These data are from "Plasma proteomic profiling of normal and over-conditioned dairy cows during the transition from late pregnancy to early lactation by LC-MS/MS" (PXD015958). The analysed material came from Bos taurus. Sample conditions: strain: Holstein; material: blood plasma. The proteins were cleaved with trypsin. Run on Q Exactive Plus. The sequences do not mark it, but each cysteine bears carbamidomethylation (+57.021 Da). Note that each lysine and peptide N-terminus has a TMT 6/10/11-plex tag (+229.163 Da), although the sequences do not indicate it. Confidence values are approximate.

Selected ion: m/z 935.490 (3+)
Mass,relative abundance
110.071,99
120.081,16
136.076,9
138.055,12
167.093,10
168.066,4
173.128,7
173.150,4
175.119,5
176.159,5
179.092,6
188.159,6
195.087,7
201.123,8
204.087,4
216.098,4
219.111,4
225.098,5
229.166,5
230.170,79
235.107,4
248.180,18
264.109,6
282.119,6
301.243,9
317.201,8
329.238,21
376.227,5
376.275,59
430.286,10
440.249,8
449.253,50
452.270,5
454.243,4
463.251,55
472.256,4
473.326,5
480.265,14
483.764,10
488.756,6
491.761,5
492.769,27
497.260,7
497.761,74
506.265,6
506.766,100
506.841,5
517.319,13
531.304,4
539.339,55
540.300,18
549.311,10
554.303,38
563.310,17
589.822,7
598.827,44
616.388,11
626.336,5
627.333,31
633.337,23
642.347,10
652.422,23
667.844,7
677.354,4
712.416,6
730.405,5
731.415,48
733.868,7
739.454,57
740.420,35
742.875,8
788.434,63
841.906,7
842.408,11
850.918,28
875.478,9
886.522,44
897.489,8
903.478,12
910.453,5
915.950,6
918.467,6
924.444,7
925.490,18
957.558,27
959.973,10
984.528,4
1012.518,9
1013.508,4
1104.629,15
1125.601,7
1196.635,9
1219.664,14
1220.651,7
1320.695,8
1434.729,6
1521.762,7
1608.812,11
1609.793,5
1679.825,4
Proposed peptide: VTSVDGHSLASSNTDFAFSLYK
Conf.: confident, 99%
Other possibilities: none
Modified residues: only the fixed ones
Chemical formula: C120[13C]8H196N28[15N]2O40
Monoisotopic mass: 2803.4434 Da
Protein's organism: Bos taurus
Order not shown by the fragments: none
Assigned peaks:
  110.071 imm(H)
  120.081 imm(F)
  136.076 imm(Y)
  167.093 int. GH-28
  173.128 int. SL-28
  195.087 int. GH
  201.123 int. SL
  216.098 int. NT
  219.111 int. FA
  225.098 int. HS
  230.170 cleaved tag
  235.107 int. FS
  264.109 int. GHS-18
  282.119 int. GHS
  301.243 a1
  329.238 b1
  376.275 y1
  430.286 b2
  454.243 b7-18^2+
  463.251 b7^2+
  497.761 b8-18^2+
  506.766 b8^2+
  517.319 b3
  539.339 y2
  554.303 b9-18^2+
  563.310 b9^2+
  589.822 b10-18^2+
  598.827 b10^2+
  616.388 b4
  633.337 b11-18^2+
  642.347 b11^2+
  652.422 y3
  731.415 b5
  733.868 b13-18^2+
  739.454 y4
  742.875 b13^2+
  788.434 b6
  841.906 b15-18^2+
  842.408 b15-17^2+
  850.918 b15^2+
  886.522 y5
  915.950 b16-17^2+
  924.444 b16^2+
  925.490 b7
  957.558 y6
  959.973 b17^2+
  984.528 a8
  1012.518 b8
  1104.629 y7
  1125.601 b9
  1196.635 b10
  1219.664 y8
  1320.695 y9
  1434.729 y10
  1521.762 y11
  1608.812 y12
  1679.825 y13